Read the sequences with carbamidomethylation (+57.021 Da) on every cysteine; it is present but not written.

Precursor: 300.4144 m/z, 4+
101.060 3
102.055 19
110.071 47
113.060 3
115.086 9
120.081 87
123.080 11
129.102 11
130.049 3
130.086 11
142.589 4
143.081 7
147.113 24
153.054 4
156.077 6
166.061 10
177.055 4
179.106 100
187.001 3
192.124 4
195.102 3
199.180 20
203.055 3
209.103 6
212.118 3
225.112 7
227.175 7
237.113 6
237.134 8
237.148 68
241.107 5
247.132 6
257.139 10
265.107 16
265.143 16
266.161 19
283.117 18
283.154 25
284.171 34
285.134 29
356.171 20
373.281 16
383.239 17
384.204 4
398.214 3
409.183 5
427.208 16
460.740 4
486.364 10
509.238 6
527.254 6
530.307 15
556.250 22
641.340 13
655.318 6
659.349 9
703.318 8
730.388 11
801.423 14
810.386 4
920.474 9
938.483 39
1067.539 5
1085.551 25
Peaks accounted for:
  147.113 y1
  284.171 y2
  142.589 y2^2
  383.239 y3
  192.124 y3^2
  530.307 y4
  659.349 y5
  730.388 y6
  801.423 y7
  938.483 y8
  1085.551 y9
  398.214 b3
  129.102 y1-H2O
  130.086 y1-NH3
  266.161 y2-H2O
  641.340 y5-H2O
  920.474 y8-H2O
  460.740 y8-H2O^2
  1067.539 y9-H2O
  356.171 FHA internal
  384.204 FVH internal
  409.183 HAAE internal
  427.208 FHAA internal
  102.055 E immonium
  110.071 H immonium
  120.081 F immonium
Likeliest peptide: LFHAAEFVHK (confident)
Molecular formula: C58H83N15O13 | Calculated mass: 1197.6295 Da | Error: -0.8 ppm | Share of listed intensity explained: 49% | Cleavages seen: 9 of 9 | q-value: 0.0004 | Precursor neutral mass: 1197.628 Da

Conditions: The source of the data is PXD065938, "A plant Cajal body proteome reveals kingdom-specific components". The analysed material came from Nicotiana benthamiana. The sample: material: leaf nuclear fractions and isolated Cajal bodies; extract: fluorescence-activated sorted nuclei and particles, crosslink reversed; method: label-free, Orbitrap Exploris 480, top20 HCD; pooled peak list. Peptides were produced with trypsin as the protease. Multiply charged fragments may be listed at their singly charged m/z, since the data were charge-deconvoluted.